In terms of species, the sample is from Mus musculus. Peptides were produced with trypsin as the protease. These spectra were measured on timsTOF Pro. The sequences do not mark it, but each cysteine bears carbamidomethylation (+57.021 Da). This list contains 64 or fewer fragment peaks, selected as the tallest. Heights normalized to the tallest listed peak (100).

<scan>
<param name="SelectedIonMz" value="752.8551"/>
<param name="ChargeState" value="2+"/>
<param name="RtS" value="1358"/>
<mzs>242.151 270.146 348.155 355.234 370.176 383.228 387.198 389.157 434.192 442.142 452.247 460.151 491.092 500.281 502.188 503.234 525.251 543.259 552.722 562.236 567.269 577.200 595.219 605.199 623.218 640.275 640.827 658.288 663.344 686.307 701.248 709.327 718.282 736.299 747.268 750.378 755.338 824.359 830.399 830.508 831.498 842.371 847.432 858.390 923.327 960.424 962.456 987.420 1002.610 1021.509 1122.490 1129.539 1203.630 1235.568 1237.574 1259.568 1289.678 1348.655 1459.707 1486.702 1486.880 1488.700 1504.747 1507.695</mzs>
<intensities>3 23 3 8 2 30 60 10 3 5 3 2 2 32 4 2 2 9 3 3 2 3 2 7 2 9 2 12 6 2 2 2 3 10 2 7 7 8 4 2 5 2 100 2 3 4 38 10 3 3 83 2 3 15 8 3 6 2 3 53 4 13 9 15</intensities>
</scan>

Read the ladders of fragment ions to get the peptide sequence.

For the precursor at m/z 752.8551 in charge state 2+, the neutral mass is 1503.696 Da.

y ladder (C-terminus first), start = water + proton (19.018):
y(n) 387.198: +368.180 = an unassigned stretch
y(n) 500.281: +113.083 = L/I
y(n) 663.344: +163.063 = Y
y(n) 750.378: +87.034 = S
y(n) 847.432: +97.054 = P
y(n) 962.456: +115.024 = D
y(n) 1122.490: +160.034 = C(+57.02)
y(n) 1235.568: +113.078 = L/I
y(n) 1348.655: +113.087 = L/I
Between the last y ion and the whole peptide (MH+): 156.05 = Q with the terminal +27.99

b fragments, read from the N-terminus, starting with one proton (1.007):
b(n) 270.146: +269.139 = an unassigned stretch
b(n) 383.228: +113.082 = L/I
b(n) 543.259: +160.031 = C(+57.02)
b(n) 658.288: +115.029 = D
b(n) 755.338: +97.050 = P
b(n) 842.371: +87.033 = S

Putting the steps together: [Formyl]-QLLCDPSYL[368.180]. This is not a full sequence. L is written for L/I.

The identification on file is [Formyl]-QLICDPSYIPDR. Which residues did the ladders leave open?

368.180: PDR, 368.181 by calculation
Its calculated mass is 1503.703 Da, and the precursor gives 1503.696.

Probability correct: 0.90
Assigned peaks:
242.15  a2+
270.15  b2+
348.16  int PSY
355.23  a3+
370.18  y3-NH3+
383.23  b3+
387.20  y3+
460.15  int CDPS
500.28  y4+
525.25  b4-H2O+
543.26  b4+
640.28  b5-H2O+
658.29  b5+
663.34  y5+
750.38  y6+
755.34  b6+
824.36  b7-H2O+
830.40  y7-NH3+
842.37  b7+
847.43  y7+
962.46  y8+
987.42  b8-H2O+
1122.49  y9+
1235.57  y10+
1348.66  y11+